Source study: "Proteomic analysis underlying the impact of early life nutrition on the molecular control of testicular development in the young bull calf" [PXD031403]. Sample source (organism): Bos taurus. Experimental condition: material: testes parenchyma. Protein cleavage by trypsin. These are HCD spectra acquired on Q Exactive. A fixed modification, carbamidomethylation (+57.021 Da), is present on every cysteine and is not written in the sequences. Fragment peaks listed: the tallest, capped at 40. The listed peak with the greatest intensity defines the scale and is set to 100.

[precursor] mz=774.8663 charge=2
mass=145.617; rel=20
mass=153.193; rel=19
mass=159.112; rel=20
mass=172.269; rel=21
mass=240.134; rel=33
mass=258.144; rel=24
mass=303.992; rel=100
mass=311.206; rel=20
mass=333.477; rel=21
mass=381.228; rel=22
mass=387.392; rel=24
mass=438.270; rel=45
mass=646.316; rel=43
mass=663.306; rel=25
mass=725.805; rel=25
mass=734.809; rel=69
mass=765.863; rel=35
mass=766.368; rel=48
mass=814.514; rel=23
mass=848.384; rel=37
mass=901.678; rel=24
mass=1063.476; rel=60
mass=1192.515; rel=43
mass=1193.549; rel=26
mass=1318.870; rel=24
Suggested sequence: VASVESQGQETSGNR 0.90
Modified residues: none
Elemental formula: C60H101N21O27
Monoisotopic mass: 1547.7176 Da
Precursor error: +0.3 ppm
Cleavages seen: 5 of 14
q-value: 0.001
Protein match: Phosphodiesterase 4D interacting protein (PDE4DIP, A0A3Q1LKW4)
Location: 1004-1018
Taxon: Bos taurus
Order taken from the database: V1-S3, S6-Q7, G8-Q9, E10-R15
Interpreted peaks:
* 240.134 = b3-18
* 258.144 = b3
* 663.306 = y6
* 765.863 = p-18^2+
* 766.368 = p-18^2+ 13C
* 848.384 = y8
* 1063.476 = y10
* 1192.515 = y11